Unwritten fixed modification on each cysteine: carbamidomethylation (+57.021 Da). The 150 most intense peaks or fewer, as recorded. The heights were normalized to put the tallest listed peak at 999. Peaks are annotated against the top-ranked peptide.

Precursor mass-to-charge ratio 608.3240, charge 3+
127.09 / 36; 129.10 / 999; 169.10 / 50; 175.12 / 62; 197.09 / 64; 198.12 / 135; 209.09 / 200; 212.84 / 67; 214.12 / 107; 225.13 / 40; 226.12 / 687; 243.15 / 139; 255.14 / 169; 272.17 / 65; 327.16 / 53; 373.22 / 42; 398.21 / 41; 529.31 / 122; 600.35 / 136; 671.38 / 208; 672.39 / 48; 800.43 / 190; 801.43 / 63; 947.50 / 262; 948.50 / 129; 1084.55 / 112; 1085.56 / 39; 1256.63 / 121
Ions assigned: 175.12: y1, 272.17: y2, 373.22: y3, 529.31: y5, 600.35: y6, 671.38: y7, 800.43: y8, 947.50: y9, 1084.55: y10, 1256.63: y12, 214.12: b2, 255.14: y2-NH3, 197.09: b2-NH3, 198.12: internal PQ-CO, 226.12: internal PQ, 243.15: internal NK, 327.16: internal PQT, 398.21: internal PQTA, 672.39: y7 isotope, 801.43: y8 isotope, 948.50: y9 isotope, 1085.56: y10 isotope
Hits:
1. VNKPQTAHFEAAGVTPR [confident, 99%]
Chemical formula: C80H127N25O24
Monoisotopic mass: 1821.9486 Da
Mass error: +0.9 ppm
Cleavages seen: 11 of 16
Measured neutral mass: 1821.950 Da

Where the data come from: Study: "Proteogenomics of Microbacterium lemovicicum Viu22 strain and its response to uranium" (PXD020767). The sample analysed here came from Microbacterium sp. LEw-1055. Recorded for this sample: strain: Viu22. The peptides come from proteins digested with trypsin. Instrument for these spectra: Q Exactive HF.